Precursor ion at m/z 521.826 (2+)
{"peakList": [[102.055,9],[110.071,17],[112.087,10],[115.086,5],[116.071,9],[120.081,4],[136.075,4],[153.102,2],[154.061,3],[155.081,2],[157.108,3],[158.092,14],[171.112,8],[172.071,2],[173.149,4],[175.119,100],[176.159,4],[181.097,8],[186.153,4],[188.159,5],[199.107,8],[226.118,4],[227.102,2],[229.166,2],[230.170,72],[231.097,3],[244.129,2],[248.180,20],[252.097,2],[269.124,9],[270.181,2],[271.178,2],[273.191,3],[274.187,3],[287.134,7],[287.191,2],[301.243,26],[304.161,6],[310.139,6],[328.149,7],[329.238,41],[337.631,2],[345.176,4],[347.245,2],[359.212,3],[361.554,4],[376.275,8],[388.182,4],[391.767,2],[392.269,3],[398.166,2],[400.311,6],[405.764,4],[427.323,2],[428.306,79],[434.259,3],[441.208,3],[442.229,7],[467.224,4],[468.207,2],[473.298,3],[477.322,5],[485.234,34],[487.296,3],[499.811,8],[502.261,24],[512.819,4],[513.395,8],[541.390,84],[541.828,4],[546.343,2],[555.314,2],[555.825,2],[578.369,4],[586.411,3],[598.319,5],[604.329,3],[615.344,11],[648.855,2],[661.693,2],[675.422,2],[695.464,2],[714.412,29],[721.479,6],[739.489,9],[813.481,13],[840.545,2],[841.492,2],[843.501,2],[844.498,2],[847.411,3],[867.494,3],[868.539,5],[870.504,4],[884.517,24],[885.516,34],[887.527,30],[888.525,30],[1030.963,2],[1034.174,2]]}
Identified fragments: E immonium (102.06) | R-NH3 immonium (112.09) | y1-H2O (157.11) | y1-NH3 (158.09) | int PT-CO (171.11) | y1 (175.12) | int PT-H2O (181.10) | int PT (199.11) | cleaved tag (230.17) | int TE (231.10) | y2-NH3 (287.13) | a1 (301.24) | y2 (304.16) | int PTE-H2O (310.14) | int PTE (328.15) | b1 (329.24) | y3-NH3 (388.18) | a2 (400.31) | b2 (428.31) | y4-NH3 (485.23) | y4 (502.26) | precursor-H2O²⁺ (512.82) | a3 (513.40) | b3 (541.39) | y5-NH3 (598.32) | y5 (615.34) | y6 (714.41) | b5-H2O (721.48) | b5 (739.49) | b6 (868.54)
Peptide: [TMT6plex]-VVIPTER (confidence 98%)
Molecular formula: C44[13C]4H84N11[15N]O13; Intensity explained: 63%; Backbone bonds with an ion: 5 of 6; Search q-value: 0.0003; Organism: Mus musculus; Order taken from the database: P4-T5

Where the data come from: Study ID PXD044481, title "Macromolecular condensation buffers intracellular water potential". Sample: Mus musculus. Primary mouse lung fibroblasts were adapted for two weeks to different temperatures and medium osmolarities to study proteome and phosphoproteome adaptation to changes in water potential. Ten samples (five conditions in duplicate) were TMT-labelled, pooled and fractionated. Sample details: material: primary lung fibroblasts; tmt channels: control, hypoosmotic, hyperosmotic, low temperature, high temperature (duplicates) mixed in one run. Enzymatic digestion was performed using trypsin. Precursors were fragmented using HCD; instrument: Q Exactive.